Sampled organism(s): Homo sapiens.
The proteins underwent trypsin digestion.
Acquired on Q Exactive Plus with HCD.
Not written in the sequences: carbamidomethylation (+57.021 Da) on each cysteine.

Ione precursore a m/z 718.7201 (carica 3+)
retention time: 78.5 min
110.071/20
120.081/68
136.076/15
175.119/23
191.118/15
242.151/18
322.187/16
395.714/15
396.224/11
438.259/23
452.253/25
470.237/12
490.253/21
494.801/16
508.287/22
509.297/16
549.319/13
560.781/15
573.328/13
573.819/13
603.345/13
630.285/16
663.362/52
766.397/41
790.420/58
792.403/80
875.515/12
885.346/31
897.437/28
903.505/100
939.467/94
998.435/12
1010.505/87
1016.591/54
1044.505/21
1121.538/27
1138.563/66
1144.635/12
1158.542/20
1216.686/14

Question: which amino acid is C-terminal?
Residue: arginine (R).

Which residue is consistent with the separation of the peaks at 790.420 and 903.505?
The two peaks differ by 113.085; this matches leucine or isoleucine (L/I), residue mass 113.084.

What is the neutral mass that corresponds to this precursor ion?
2153.138 Da [(m/z − 1.00728) × 3].

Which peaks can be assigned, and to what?
y1	175.119
y2	322.187
y4	549.319
y5	663.362
y6	792.403
y7	939.467
y7++	470.237
y8	1010.505
y9	1138.563
b5	508.287
b8	790.420
b8++	395.714
b9	903.505
b9++	452.253
b10	1016.591
b11	1144.635
y9-NH3	1121.538
y9-H2O++	560.781
y13-H2O++	766.397
a9	875.515
internal QL	242.151
internal PGQL	396.224
immonium H	110.071
immonium F	120.081

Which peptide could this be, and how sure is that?
LGSLHPGQLLQAFENNLFR
P(correct): 99%

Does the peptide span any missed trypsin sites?
Zero missed sites.

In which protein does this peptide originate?
Transcription initiation factor TFIID subunit 1 (TAF1, P21675), residues 752 to 770.

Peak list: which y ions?
y1, y2, y4, y5, y6, y7, y8 and y9.